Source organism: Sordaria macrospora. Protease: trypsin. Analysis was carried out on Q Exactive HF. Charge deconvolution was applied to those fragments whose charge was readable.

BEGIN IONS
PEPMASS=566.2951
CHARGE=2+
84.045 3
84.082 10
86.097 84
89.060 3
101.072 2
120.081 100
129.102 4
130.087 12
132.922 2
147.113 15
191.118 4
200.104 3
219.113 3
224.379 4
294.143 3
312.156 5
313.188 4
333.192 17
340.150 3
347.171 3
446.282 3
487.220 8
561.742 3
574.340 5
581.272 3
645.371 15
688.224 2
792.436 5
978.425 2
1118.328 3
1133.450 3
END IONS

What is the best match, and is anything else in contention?
[-17.0265]-QDIFAQLWK
Certainty: near certain, 99%

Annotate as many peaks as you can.
y1 = 147.113, y2 = 333.192, y3 = 446.282, y4 = 574.340, y5 = 645.371, y6 = 792.436, b3 = 340.150, b4 = 487.220, y1-H2O = 129.102, y1-NH3 = 130.087, a1 = 84.045, a3 = 312.156, FA-CO internal = 191.118, AQ internal = 200.104, FA internal = 219.113, AQL internal = 313.188, FAQ internal = 347.171, Imm-K-NH3 = 84.082, Imm-L/I = 86.097, Imm-Q = 101.072, Imm-F = 120.081

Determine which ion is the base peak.
m/z 120.081, ion Imm-F, the immonium ion of phenylalanine.

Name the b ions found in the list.
b3 and b4.